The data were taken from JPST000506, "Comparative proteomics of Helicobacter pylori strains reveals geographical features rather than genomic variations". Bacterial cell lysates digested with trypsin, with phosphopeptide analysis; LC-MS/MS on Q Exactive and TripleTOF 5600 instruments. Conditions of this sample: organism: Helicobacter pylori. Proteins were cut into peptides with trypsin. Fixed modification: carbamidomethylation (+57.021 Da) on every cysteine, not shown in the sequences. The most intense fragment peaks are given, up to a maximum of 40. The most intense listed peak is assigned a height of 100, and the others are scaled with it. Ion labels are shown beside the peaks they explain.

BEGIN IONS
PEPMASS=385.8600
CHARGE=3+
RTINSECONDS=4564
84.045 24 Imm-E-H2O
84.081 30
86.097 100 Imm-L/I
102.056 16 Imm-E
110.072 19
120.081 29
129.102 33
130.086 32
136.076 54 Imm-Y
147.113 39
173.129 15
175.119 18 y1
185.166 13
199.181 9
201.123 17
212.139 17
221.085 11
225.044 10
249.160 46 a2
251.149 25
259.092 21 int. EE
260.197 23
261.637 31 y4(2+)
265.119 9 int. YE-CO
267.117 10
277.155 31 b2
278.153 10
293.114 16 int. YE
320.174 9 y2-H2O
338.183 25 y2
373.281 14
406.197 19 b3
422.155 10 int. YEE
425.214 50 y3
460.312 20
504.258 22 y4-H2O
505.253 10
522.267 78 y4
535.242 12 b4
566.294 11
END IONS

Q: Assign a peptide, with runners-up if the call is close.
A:
1. LYEEVPSYR: 99%

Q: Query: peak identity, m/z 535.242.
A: The ion at m/z 535.242 is b4, corresponding to the first 4 residues (LYEE), charge 1+.

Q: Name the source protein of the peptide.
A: Catalase-related peroxidase (RGC53_07465, A0AAW8XGP4, Helicobacter pylori), residues 148 to 156 (other genes whose proteins hold it: 31).

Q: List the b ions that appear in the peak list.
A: b2, b3 and b4.

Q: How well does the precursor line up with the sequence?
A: Computed m/z 385.8609, giving -2.3 ppm error.